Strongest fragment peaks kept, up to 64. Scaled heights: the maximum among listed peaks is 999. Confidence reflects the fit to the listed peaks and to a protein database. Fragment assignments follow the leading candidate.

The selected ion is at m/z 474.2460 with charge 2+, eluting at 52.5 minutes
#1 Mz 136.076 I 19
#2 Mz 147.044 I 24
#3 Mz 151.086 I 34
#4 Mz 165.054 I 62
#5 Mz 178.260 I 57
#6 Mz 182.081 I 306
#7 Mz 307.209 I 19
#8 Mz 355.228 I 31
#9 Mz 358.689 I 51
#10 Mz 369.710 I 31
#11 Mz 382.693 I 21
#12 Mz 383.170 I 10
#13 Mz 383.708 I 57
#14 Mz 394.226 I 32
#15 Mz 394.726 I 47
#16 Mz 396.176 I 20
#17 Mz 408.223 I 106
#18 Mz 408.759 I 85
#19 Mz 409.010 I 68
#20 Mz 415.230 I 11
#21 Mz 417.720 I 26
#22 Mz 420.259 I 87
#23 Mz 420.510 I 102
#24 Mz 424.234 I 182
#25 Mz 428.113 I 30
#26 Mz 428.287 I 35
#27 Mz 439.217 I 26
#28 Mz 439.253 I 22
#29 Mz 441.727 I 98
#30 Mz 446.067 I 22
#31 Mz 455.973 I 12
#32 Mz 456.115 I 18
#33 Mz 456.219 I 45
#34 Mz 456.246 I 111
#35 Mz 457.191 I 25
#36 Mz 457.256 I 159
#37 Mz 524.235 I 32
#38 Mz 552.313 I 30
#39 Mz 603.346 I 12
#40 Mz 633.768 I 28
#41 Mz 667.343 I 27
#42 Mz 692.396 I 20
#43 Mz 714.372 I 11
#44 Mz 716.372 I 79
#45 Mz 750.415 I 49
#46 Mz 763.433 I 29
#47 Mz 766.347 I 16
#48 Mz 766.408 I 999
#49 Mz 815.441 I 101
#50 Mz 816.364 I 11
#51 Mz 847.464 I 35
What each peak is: imm Y 136.076 | y1 182.081 | y3 396.176 | y4 524.235 | b6 552.313 | b7 667.343 | b8 766.408
Best match: LPAAAQDVY (prob. 98%)
Calculated monoisotopic mass: 946.4760 Da; Mass error: +1.5 ppm; Matched intensity: 40%; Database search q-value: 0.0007; Protein: Dolichyl-diphosphooligosaccharide--protein glycosyltransferase subunit 1 (RPN1, P04843); Location: 284-292; Precursor neutral mass: 946.477 Da; Order not fixed by the main ion series: L1-A5

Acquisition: Origin (species): Homo sapiens. Experimental condition: material: brain tumor tissue; clinical group: medulloblastoma; extract: HLA class I immunoprecipitation (W6/32). The workflow contained no protease digestion step. Fragmentation was carried out by CID, with Orbitrap Fusion Lumos as the instrument.